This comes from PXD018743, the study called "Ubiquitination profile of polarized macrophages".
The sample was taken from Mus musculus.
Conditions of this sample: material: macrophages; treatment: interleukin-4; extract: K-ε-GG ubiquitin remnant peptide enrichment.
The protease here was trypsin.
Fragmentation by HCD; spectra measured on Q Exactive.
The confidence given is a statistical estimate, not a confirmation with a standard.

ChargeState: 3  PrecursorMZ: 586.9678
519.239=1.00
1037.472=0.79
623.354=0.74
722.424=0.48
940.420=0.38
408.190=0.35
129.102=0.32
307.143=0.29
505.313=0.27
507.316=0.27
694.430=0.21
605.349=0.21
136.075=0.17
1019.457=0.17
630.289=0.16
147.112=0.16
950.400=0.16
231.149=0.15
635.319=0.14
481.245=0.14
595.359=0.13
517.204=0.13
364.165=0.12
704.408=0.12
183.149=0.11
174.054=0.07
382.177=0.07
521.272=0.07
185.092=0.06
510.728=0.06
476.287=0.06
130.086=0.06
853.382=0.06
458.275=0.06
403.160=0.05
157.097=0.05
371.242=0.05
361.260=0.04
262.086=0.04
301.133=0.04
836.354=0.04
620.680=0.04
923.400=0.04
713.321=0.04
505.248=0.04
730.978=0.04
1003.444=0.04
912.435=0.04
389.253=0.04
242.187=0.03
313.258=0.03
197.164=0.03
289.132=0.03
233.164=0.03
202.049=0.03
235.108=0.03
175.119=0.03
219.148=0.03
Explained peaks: {"129.102": "y(1)-H2O", "130.086": "y(1)-NH3", "147.112": "y(1)", "157.097": "internal PS-CO", "185.092": "internal PS", "235.108": "internal FS", "242.187": "b(2)", "262.086": "internal TC[+57.0215]", "289.132": "y(2)-H2O", "307.143": "y(2)", "361.260": "a(3)", "364.165": "internal FSF-H2O", "371.242": "b(3)-H2O", "382.177": "internal FSF", "389.253": "b(3)", "403.160": "internal PSW[+31.9898]", "408.190": "y(3)", "458.275": "b(4)-H2O", "476.287": "b(4)", "481.245": "internal FSFV", "510.728": "y(8)-NH3^2", "517.204": "internal PSW[+31.9898]N", "519.239": "y(8)^2", "521.272": "y(4)", "595.359": "a(5)", "605.349": "b(5)-H2O", "623.354": "b(5)", "630.289": "internal PSW[+31.9898]NL", "635.319": "y(5)", "694.430": "a(6)", "704.408": "b(6)-H2O", "722.424": "b(6)", "836.354": "y(6)-NH3", "853.382": "y(6)", "923.400": "y(7)-NH3", "940.420": "y(7)", "1019.457": "y(8)-H2O", "1037.472": "y(8)"}
Assignment: KLFSFVPSW[+31.9898]NLTC[+57.0215]K (prob. 0.90)
Modifications: dioxidation on W9 and carbamidomethylation on C13
Elemental formula: C82H123N19O22S
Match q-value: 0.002
Protein: Apoptosis-associated speck-like protein containing a CARD (Pycard, Q9EPB4)
Position in protein: 159-172
Organism: Mus musculus
Precursor neutral mass: 1757.882 Da